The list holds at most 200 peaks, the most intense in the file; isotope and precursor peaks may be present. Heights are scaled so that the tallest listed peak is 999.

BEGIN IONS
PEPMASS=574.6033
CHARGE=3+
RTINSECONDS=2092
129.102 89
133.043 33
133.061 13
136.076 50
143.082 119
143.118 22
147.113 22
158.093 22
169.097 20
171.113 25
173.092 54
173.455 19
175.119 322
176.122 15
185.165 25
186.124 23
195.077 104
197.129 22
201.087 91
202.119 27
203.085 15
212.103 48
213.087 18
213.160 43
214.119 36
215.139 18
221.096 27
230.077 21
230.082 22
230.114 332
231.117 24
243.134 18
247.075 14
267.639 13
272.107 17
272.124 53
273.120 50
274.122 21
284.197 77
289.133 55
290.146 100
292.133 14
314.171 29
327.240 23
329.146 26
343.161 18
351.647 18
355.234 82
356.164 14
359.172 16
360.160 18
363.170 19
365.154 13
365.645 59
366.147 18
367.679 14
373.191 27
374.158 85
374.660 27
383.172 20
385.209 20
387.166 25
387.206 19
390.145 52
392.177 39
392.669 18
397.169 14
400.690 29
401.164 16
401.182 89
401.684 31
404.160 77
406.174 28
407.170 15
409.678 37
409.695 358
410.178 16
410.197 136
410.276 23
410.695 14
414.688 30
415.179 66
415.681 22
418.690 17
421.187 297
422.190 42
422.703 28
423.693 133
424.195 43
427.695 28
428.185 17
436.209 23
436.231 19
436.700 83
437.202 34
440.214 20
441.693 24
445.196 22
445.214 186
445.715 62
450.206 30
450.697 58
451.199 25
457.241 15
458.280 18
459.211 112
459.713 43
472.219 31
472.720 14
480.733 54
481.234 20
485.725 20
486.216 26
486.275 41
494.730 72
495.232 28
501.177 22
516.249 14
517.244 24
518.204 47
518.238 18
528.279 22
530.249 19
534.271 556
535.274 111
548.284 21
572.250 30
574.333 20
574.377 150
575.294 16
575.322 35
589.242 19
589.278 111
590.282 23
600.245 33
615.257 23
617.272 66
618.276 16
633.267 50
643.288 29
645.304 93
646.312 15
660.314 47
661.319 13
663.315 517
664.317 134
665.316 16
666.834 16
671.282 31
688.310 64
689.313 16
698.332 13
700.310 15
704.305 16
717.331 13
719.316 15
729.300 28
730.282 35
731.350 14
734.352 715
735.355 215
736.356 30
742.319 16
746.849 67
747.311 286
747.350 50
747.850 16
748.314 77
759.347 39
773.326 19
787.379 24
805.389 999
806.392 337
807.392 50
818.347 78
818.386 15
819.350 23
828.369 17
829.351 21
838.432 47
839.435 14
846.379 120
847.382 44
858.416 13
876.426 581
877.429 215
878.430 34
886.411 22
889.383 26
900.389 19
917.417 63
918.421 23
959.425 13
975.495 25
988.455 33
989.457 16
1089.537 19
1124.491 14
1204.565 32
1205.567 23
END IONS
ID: TQC(cam)KDNVAAAELMDR
P(correct): 99%
Alternative assignments: none close
PTMs: carbamidomethylation on C3; Precursor mass error: +0.5 ppm; From protein: D-lactate dehydrogenase (cytochrome) (SMUL_0787, A0AA86DYV9); Neutral mass: 1720.788 Da
Ion assignments:
133.043	imm C(cam)
143.082	internal-AA
143.118	internal-VA-CO
158.093	y1-NH3
171.113	internal-VA
173.092	internal-AE-CO
175.119	y1
176.122	y1 iso1
186.124	internal-NV-CO
201.087	internal-AE
202.119	a2
212.103	b2-H2O
213.087	b2-NH3
214.119	internal-NV
215.139	internal-EL-CO
230.077	internal-DN
230.114	b2
231.117	b2 iso1
243.134	internal-EL
247.075	internal-MD
267.639	y4^2
272.124	internal-AAE
273.120	y2-NH3
274.122	y2-NH3 iso1
289.133	internal-C(cam)K
290.146	y2
314.171	internal-AEL
329.146	internal-DNV
343.161	internal-AAAE
360.160	internal-LMD
365.154	b6-H2O^2
365.645	b6-NH3^2
366.147	b6-NH3^2 iso1
367.679	y6^2
374.158	b6^2
374.660	b6^2 iso1
385.209	internal-AAEL
390.145	b3
404.160	y3-NH3
414.688	b7-H2O^2
415.179	b7-NH3^2
415.681	b7-NH3^2 iso1
421.187	y3
422.190	y3 iso1
423.693	b7^2
424.195	b7^2 iso1
445.214	internal-AELM
450.206	b8-H2O^2
450.697	b8-NH3^2
451.199	b8-NH3^2 iso1
457.241	internal-KDNV
459.211	b8^2
459.713	b8^2 iso1
485.725	b9-H2O^2
486.216	b9-NH3^2
494.730	b9^2
495.232	b9^2 iso1
517.244	y4-NH3
518.204	internal-C(cam)KDN
518.238	b4
530.249	b10^2
534.271	y4
535.274	y4 iso1
615.257	b5-H2O
633.267	b5
645.304	y5-H2O
646.312	y5-H2O iso1
663.315	y5
664.317	y5 iso1
665.316	y5 iso2
666.834	y12^2
717.331	y6-NH3
719.316	a6
729.300	b6-H2O
730.282	b6-NH3
734.352	y6
735.355	y6 iso1
736.356	y6 iso2
746.849	y13^2
747.311	b6
747.350	y13^2 iso1
747.850	y13^2 iso2
748.314	b6 iso1
787.379	y7-H2O
805.389	y7
806.392	y7 iso1
807.392	y7 iso2
818.386	a7
828.369	b7-H2O
829.351	b7-NH3
846.379	b7
847.382	b7 iso1
858.416	y8-H2O
876.426	y8
877.429	y8 iso1
878.430	y8 iso2
900.389	b8-NH3
917.417	b8
918.421	b8 iso1
975.495	y9
988.455	b9
989.457	b9 iso1
1089.537	y10
1204.565	y11
1205.567	y11 iso1

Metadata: The study covers Sulfurospirillum multivorans and Sulfurospirillum cavolei NBRC 109482. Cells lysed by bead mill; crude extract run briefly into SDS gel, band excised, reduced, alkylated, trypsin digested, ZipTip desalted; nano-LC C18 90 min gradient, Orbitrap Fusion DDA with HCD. The sample: material: cells; extract: crude extract, short SDS gel cleanup. Peptides were generated by digestion with trypsin. MS/MS on Orbitrap Fusion, fragmentation by HCD.